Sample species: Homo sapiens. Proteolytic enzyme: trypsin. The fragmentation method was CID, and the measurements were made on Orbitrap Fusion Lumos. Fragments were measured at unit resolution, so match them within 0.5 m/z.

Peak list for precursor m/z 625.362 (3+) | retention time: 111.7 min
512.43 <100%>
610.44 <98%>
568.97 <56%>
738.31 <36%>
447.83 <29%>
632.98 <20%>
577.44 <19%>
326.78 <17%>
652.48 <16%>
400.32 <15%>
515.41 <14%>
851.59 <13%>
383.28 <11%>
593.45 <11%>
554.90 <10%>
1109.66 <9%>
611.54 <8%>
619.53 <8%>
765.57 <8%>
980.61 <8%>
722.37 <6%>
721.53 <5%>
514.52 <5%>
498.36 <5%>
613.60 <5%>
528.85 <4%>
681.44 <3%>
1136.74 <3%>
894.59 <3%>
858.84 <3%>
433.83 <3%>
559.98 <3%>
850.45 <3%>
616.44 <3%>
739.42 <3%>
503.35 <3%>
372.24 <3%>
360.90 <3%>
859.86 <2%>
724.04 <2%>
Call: (tmt)-TLAHLEELQPLPQR - firm, 99%
Modified residues: a TMT 6/10/11-plex tag on the N-terminus
Molecular formula: C81[13C]4H141N22[15N]O24
Calculated mass: 1873.0624 Da
Bonds covered: 10 of 13
Protein match: Integrator complex assembly factor BRAT1 (BRAT1, Q6PJG6)
Position in protein: 368-381
Precursor neutral mass: 1873.064 Da
Ions assigned: b4++ 326.78, y3-NH3 or b5++ 383.28, y3 400.32, b6++ 447.83, b7-H2O++ 503.35, b7++ 512.43, b3 515.41, b8-H2O++ 559.98, b8++ 568.97, y5-NH3 593.45, y5 610.44, y5 isotope 611.54, parent-H2O+++ 619.53, b9++ 632.98, b4 652.48, b10++ 681.44, y6-NH3 721.53, b11++ or y6 738.31, b5 765.57, b13++ 850.45, y7 851.59, b6 894.59, y8 980.61, y9 1109.66, b8 1136.74